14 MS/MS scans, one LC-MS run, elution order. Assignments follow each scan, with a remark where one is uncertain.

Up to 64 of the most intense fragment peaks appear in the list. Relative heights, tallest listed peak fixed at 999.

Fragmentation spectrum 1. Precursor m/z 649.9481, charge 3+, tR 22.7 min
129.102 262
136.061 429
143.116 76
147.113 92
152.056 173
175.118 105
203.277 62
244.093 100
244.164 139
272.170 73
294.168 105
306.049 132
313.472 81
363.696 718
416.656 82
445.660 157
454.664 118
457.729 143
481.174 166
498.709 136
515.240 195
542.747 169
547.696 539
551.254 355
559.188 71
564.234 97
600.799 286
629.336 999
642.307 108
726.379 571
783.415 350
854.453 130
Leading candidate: RHS[Phospho]STGDSADAGPPAAGSAR, probability 0.30; else RHSS[Phospho]TGDSADAGPPAAGSAR, probability 0.25; else RHSSTGDS[Phospho]ADAGPPAAGSAR, probability 0.20; else RHSST[Phospho]GDSADAGPPAAGSAR, probability 0.15
The fragments leave the site open.
Species: Homo sapiens
Peak assignments, assuming the first: y1 = 175.12 | int(DAG) = 244.09 | b2 = 294.17 | y8^2 = 363.70 | b8-18^2 = 445.66 | b8^2 = 454.66 | b9-18^2 = 481.17 | b10-98^2 = 498.71 | b10^2 = 547.70 | y7 = 629.34 | y8 = 726.38 | y9 = 783.42 | y10 = 854.45

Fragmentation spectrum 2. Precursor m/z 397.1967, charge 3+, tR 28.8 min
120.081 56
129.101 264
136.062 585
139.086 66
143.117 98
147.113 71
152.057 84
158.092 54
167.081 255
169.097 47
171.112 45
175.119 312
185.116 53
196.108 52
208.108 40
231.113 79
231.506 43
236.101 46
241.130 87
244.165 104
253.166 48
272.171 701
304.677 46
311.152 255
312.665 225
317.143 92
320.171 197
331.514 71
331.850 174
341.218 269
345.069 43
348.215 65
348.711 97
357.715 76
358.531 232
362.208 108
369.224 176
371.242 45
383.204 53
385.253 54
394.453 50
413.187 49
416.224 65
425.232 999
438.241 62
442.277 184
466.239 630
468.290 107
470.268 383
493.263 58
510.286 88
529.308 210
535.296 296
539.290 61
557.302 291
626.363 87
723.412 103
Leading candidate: LRAESPS[Phospho]PPR, probability 0.98
Formula: C47H81N16O18P; Error: +2.5 ppm; Bond coverage: 5 of 9; Species: Homo sapiens; Stretches of unproven order: L1-E4, P6-S7
Peak assignments: y1-17 = 158.09 | y1 = 175.12 | y3^2 = 185.12 | b2-17 = 253.17 | y2 = 272.17 | y5^2 = 317.14 | y3 = 369.22 | y4-98 = 438.24 | a4 = 442.28 | b4 = 470.27 | a5 = 529.31 | y5-98 = 535.30 | b5-18 = 539.29 | b5 = 557.30

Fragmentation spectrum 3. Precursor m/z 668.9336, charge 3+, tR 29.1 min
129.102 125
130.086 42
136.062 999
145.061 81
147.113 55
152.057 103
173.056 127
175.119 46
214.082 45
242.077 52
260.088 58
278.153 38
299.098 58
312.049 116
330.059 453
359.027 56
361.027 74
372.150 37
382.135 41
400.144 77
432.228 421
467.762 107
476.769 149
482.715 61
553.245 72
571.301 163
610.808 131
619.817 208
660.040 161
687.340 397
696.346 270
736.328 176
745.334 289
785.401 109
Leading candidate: DGSGTPSRHS[Phospho]LSGSS[Phospho]PGMK, probability 0.30; else DGSGTPS[Phospho]RHSLSGSS[Phospho]PGMK, probability 0.20; else DGSGTPSRHS[Phospho]LS[Phospho]GSSPGMK, probability 0.10; else DGSGTPS[Phospho]RHSLS[Phospho]GSSPGMK, probability 0.10
The fragments leave the site open.
Peak assignments, assuming the first: y1-18 = 129.10 | y1-17 = 130.09 | a2 = 145.06 | y1 = 147.11 | b2 = 173.06 | b3-18 = 242.08 | b3 = 260.09 | y2 = 278.15 | b4-18 = 299.10 | b5-18 = 400.14 | y4 = 432.23 | b10-98^2 = 482.72 | y14-98^2 = 745.33

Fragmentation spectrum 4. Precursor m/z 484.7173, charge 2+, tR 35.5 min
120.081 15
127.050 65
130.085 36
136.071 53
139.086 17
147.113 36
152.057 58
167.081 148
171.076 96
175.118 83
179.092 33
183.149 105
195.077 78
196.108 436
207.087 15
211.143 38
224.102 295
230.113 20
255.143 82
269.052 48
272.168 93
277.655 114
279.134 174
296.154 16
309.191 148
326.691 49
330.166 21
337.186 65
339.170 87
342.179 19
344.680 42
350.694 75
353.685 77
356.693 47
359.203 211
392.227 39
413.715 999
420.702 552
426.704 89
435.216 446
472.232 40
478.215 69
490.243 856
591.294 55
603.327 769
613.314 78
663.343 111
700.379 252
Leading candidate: TS[Phospho]PIMSPR, probability 0.80; else T[Phospho]SPIMSPR, probability 0.20
The fragments leave the site open.
Species: Homo sapiens
Peak assignments, assuming the first: b2-98 = 171.08 | y1 = 175.12 | y2-17 = 255.14 | b2 = 269.05 | y2 = 272.17 | y3-17 = 342.18 | y6^2 = 350.69 | y3 = 359.20 | y4-18 = 472.23 | y4 = 490.24 | y5 = 603.33 | y6 = 700.38

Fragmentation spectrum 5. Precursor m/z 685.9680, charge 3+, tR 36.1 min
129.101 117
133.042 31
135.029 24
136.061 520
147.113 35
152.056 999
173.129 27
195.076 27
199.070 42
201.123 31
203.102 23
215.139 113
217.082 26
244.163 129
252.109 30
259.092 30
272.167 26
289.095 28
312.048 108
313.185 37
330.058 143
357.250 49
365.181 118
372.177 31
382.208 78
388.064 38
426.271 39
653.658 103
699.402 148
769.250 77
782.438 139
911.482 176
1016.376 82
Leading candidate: KPLSLAGDEETEC[Carbamidomethyl]QSS[Phospho]PK, probability 0.75; else KPLSLAGDEETEC[Carbamidomethyl]QS[Phospho]SPK, probability 0.10
The fragments leave the site open.
Species: Homo sapiens
Peak assignments, assuming the first: y1-18 = 129.10 | immonium C(cam) = 133.04 | y1 = 147.11 | y2 = 244.16 | y3-98 = 313.19 | b4 = 426.27 | y6-17 = 769.25 | b8 = 782.44 | b9 = 911.48 | y8 = 1016.38

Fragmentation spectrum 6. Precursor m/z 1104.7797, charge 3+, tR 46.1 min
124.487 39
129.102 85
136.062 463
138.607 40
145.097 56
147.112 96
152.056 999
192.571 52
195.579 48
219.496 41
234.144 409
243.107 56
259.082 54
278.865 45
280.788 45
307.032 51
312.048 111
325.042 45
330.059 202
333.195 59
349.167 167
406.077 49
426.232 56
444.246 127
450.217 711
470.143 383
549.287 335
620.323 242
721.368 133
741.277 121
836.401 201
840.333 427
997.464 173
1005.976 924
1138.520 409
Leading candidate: TTS[Phospho]EDNEVFGEADANQNNGTSSQDTAVTDSK, probability 0.35; else TT[Phospho]SEDNEVFGEADANQNNGTSSQDTAVTDSK, probability 0.20; else T[Phospho]TSEDNEVFGEADANQNNGTSSQDTAVTDSK, probability 0.20; else TTSEDNEVFGEADANQNNGT[Phospho]SSQDTAVTDSK, probability 0.10
The fragments leave the site open.
Species: Homo sapiens
Peak assignments, assuming the first: y1-18 = 129.10 | y1 = 147.11 | y2 = 234.14 | y3 = 349.17 | y4 = 450.22 | y5 = 549.29 | y6 = 620.32 | y7 = 721.37 | y8 = 836.40 | y11 = 1138.52

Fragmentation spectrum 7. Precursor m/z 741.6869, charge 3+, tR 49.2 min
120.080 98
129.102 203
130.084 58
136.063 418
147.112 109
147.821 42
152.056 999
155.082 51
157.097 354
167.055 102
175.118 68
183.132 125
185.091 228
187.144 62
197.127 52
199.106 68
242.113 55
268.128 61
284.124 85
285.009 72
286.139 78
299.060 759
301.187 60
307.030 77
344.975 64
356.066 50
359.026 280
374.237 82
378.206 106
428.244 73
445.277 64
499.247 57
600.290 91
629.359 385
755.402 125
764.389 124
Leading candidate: SPTLSQVHS[Phospho]PLVTS[Phospho]PSANLK, probability 0.35; else SPTLSQVHSPLVT[Phospho]S[Phospho]PSANLK, probability 0.15; else SPTLS[Phospho]QVHSPLVTS[Phospho]PSANLK, probability 0.15; else SPTLSQVHS[Phospho]PLVT[Phospho]SPSANLK, probability 0.10
The fragments leave the site open.
Peak assignments, assuming the first: y1-18 = 129.10 | y1-17 = 130.08 | y1 = 147.11 | a2 = 157.10 | b2 = 185.09 | b3-18 = 268.13 | b3 = 286.14 | y3 = 374.24 | y4-17 = 428.24 | y4 = 445.28 | y6 = 629.36

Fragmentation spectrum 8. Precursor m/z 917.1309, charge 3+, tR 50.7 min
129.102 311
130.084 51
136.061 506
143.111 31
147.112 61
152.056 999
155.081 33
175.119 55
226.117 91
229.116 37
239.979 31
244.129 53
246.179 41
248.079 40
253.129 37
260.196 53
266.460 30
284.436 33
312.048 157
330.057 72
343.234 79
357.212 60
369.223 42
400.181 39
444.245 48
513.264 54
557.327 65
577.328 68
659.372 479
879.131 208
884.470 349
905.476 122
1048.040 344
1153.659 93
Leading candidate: KDLSLGLDDSRTNT[Phospho]PQGVLPSSQLK, probability 0.65; else KDLSLGLDDS[Phospho]RTNTPQGVLPSSQLK, probability 0.15; else KDLSLGLDDSRT[Phospho]NTPQGVLPSSQLK, probability 0.10
The fragments leave the site open.
Species: Homo sapiens
Peak assignments, assuming the first: y1-18 = 129.10 | y1-17 = 130.08 | y1 = 147.11 | b2-18 = 226.12 | int(DL) = 229.12 | b2 = 244.13 | y2 = 260.20 | b3 = 357.21 | int(PSSQ) = 400.18 | b4 = 444.25 | int(PSSQL) = 513.26 | b5 = 557.33 | y11^2 = 577.33 | y6 = 659.37 | prec-98^3 = 884.47 | y17-98^2 = 905.48 | y20-98^2 = 1048.04 | y11 = 1153.66

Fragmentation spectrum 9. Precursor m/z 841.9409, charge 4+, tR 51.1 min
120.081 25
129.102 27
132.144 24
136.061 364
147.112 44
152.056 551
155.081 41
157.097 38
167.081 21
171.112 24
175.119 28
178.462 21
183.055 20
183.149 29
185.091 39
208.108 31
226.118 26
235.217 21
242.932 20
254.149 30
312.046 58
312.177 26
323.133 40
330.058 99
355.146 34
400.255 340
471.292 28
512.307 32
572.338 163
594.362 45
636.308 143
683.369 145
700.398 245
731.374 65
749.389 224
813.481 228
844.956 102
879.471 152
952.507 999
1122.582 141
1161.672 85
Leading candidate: LGGEAAHLPHLRPLPESQPSSS[Phospho]PLLQTAPGVK, probability 0.70; else LGGEAAHLPHLRPLPESQPSS[Phospho]SPLLQTAPGVK, probability 0.10; else LGGEAAHLPHLRPLPESQPS[Phospho]SSPLLQTAPGVK, probability 0.10
The fragments leave the site open.
Species: Homo sapiens
Peak assignments, assuming the first: y1-18 = 129.10 | y1 = 147.11 | int(PG) = 155.08 | int(GV) = 157.10 | int(PS-18) = 167.08 | b2 = 171.11 | int(PS) = 185.09 | int(QP) = 226.12 | int(PGV) = 254.15 | y4 = 400.26 | y5 = 471.29 | y10^2 = 512.31 | y6 = 572.34 | b7 = 636.31 | y7-17 = 683.37 | y7 = 700.40 | y14^2 = 731.37 | b8 = 749.39 | y8 = 813.48 | b16^2 = 844.96 | b17-18^2 = 879.47 | b18^2 = 952.51 | b22-98^2 = 1122.58

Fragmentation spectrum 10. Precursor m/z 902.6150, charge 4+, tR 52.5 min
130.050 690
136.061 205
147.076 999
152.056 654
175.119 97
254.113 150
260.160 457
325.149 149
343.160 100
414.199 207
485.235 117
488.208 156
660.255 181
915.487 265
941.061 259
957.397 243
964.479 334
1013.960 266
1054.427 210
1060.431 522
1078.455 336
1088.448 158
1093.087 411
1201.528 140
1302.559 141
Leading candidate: TRDDGDEEGLLTHSEEELEHS[Phospho]QDTDADDGALQ, probability 0.50; else TRDDGDEEGLLTHSEEELEHSQDT[Phospho]DADDGALQ, probability 0.35
The fragments leave the site open.
Species: Homo sapiens
Peak assignments, assuming the first: y1-17 = 130.05 | y1 = 147.08 | y2 = 260.16 | y5-18 = 485.24 | b4 = 488.21 | b6 = 660.26 | b17^2 = 957.40 | b19^2 = 1078.46 | b10 = 1088.45 | b29^3 = 1093.09 | b11 = 1201.53 | b12 = 1302.56

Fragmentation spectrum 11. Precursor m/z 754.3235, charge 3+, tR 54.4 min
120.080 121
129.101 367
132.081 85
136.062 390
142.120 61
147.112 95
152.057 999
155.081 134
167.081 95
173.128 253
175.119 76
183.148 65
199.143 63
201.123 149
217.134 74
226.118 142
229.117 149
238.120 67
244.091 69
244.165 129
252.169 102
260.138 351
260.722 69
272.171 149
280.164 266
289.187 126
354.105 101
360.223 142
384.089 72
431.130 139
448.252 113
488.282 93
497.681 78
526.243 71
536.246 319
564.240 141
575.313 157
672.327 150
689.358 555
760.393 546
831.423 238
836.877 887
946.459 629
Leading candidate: VSS[Phospho]PLPS[Phospho]PSAMTDAANSQAAAK, probability 0.50; else VSS[Phospho]PLPSPS[Phospho]AMTDAANSQAAAK, probability 0.15; else VS[Phospho]SPLPS[Phospho]PSAMTDAANSQAAAK, probability 0.15; else VSS[Phospho]PLPSPSAMT[Phospho]DAANSQAAAK, probability 0.05
The fragments leave the site open.
Species: Homo sapiens
Peak assignments, assuming the first: y1-18 = 129.10 | y1 = 147.11 | y2-17 = 201.12 | y3 = 289.19 | b3 = 354.11 | y4 = 360.22 | y5 = 488.28 | a5 = 536.25 | b5 = 564.24 | y6 = 575.31 | y7-17 = 672.33 | y7 = 689.36 | y8 = 760.39 | y9 = 831.42 | y10 = 946.46

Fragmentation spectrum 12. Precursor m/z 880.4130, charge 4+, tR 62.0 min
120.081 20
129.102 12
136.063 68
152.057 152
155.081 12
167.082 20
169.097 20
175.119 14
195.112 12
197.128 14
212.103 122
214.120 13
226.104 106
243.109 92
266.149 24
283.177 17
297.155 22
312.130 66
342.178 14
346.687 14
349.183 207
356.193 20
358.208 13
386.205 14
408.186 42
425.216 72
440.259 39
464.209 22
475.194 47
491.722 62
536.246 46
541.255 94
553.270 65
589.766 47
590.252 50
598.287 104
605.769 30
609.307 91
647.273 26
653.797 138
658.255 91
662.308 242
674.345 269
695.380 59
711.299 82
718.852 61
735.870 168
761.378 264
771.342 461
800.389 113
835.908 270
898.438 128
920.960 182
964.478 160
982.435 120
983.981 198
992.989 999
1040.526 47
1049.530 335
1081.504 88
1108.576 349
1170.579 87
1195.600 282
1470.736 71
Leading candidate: SSHYGGS[Phospho]LPNVNQIGSGLAEFQSPLHSPLDSSR, probability 0.99
Formula: C148H229N44O54P; Error: -1.0 ppm; Bond coverage: 19 of 32; Species: Homo sapiens; Stretches of unproven order: S1-H3, G5-V11, G17-L18, F21-Q22, P24-L25, P28-L29
Peak assignments: immonium F = 120.08 | y1 = 175.12 | int(PN) = 212.10 | int(NV) = 214.12 | int(NQ) = 243.11 | b3 = 312.13 | int(VNQ) = 342.18 | y3 = 349.18 | int(NQI) = 356.19 | int(QIGS) = 386.21 | int(PNVN) = 425.22 | y4 = 464.21 | b4 = 475.19 | b10-98^2 = 491.72 | b11-98^2 = 541.26 | int(PNVNQ) = 553.27 | b12^2 = 647.27 | b7-98 = 658.26 | b13-98^2 = 662.31 | y6 = 674.35 | b13^2 = 711.30 | b14-98^2 = 718.85 | y13^2 = 735.87 | y7 = 761.38 | b8-98 = 771.34 | y14^2 = 800.39 | y15^2 = 835.91 | y8 = 898.44 | y17^2 = 920.96 | y18^2 = 964.48 | b10-98 = 982.44 | y19-18^2 = 983.98 | y19^2 = 992.99 | y20-18^2 = 1040.53 | y20^2 = 1049.53 | b11-98 = 1081.50 | y10 = 1108.58 | y22^2 = 1170.58 | y11 = 1195.60 | y13 = 1470.74

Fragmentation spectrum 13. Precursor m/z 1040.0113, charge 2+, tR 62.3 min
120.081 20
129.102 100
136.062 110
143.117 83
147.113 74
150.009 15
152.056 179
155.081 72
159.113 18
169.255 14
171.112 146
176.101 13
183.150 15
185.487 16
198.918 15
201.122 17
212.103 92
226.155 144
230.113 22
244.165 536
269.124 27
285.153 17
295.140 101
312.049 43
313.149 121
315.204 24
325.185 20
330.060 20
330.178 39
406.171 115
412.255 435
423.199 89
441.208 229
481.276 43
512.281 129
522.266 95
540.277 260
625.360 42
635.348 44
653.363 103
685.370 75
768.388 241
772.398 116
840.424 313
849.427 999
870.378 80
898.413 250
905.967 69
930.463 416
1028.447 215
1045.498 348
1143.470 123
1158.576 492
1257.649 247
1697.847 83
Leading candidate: GLLPGGTQVLDGTSGFS[Phospho]PAPK, probability 0.98
Formula: C89H144N23O32P; Error: -0.2 ppm; Bond coverage: 9 of 20; Species: Homo sapiens; Stretches of unproven order: G1-L2, P4-L10, G12-T13, S14-S17
Peak assignments: immonium F = 120.08 | y1-18 = 129.10 | a2 = 143.12 | y1 = 147.11 | int(PG) = 155.08 | b2 = 171.11 | int(PGG) = 212.10 | y2-18 = 226.16 | int(TQ) = 230.11 | y2 = 244.17 | int(PGGT) = 313.15 | y3 = 315.20 | int(LPGG) = 325.19 | y4 = 412.26 | int(PGGTQ) = 441.21 | y5-98 = 481.28 | int(PGGTQV) = 540.28 | y7-98 = 685.37 | y8-98 = 772.40 | y18-98^2 = 849.43 | y8 = 870.38 | y18^2 = 898.41 | y19-98^2 = 905.97 | y10-98 = 930.46 | y10 = 1028.45 | y11-98 = 1045.50 | y11 = 1143.47 | y12-98 = 1158.58 | y13-98 = 1257.65 | y18-98 = 1697.85

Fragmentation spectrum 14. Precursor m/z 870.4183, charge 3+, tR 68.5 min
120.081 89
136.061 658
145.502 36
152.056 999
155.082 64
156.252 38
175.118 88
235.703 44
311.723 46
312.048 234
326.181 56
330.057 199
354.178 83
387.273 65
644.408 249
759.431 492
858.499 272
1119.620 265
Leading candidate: AGAPGPGLGLC[Carbamidomethyl]SSS[Phospho]PTGGFVDASVLVR, probability 0.55; else AGAPGPGLGLC[Carbamidomethyl]SS[Phospho]SPTGGFVDASVLVR, probability 0.15; else AGAPGPGLGLC[Carbamidomethyl]S[Phospho]SSPTGGFVDASVLVR, probability 0.10; else AGAPGPGLGLC[Carbamidomethyl]SSSPT[Phospho]GGFVDASVLVR, probability 0.05
The fragments leave the site open.
Species: Homo sapiens
Peak assignments, assuming the first: immonium F = 120.08 | int(PG) = 155.08 | y1 = 175.12 | a5 = 326.18 | b5 = 354.18 | y3 = 387.27 | y6 = 644.41 | y7 = 759.43 | y8 = 858.50 | y11 = 1119.62

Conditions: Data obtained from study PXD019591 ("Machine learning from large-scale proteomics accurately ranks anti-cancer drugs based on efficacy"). The sample under study is from Homo sapiens. Recorded for this sample: material: cancer cell line. Digested with trypsin. Source instrument: Q Exactive Plus.